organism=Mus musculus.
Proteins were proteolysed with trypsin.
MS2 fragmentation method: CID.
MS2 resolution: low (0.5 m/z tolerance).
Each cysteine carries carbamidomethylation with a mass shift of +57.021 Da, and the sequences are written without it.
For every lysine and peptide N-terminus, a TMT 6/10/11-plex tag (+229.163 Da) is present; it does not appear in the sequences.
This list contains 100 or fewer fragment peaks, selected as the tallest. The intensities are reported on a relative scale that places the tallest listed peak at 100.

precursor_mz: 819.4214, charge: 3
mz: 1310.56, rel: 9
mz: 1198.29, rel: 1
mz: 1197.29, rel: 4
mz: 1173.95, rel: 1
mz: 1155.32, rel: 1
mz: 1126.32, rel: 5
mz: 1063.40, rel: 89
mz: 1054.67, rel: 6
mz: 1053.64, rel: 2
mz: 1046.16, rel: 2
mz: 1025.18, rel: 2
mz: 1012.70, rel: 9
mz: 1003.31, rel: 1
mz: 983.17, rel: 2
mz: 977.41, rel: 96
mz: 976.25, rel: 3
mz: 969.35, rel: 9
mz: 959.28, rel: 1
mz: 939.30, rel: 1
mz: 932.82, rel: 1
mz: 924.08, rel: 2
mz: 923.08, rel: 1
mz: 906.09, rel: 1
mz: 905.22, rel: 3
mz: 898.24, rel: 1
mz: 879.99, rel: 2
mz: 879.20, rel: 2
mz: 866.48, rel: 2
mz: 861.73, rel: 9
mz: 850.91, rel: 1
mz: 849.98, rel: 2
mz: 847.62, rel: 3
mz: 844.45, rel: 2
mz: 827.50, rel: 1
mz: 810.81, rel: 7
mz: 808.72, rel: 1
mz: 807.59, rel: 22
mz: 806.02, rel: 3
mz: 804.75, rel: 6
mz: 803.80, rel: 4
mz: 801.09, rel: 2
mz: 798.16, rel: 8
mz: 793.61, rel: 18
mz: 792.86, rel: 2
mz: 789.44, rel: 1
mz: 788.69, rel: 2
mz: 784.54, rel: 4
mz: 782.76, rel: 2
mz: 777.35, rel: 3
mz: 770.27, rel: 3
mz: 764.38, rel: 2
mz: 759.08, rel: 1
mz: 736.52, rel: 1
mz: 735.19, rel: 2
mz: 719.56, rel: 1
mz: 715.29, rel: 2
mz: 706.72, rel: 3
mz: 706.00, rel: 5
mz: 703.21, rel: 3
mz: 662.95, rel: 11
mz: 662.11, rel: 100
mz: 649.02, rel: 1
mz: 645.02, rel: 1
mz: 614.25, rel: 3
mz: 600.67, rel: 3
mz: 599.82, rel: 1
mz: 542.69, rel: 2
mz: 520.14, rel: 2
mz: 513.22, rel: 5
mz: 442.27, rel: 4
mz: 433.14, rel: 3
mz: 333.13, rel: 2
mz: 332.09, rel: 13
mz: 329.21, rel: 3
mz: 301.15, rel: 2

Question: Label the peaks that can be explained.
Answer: 332.09 -> y3 | 433.14 -> y4 | 442.27 -> b2 | 706.00 -> b10^2+ | 861.73 -> b13^2+ | 905.22 -> b14^2+ | 969.35 -> b15^2+ | 1012.70 -> b16^2+ | 1063.40 -> b17^2+

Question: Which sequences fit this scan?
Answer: LVFPERIDPNPVDSQSTPSE
Match confidence: secure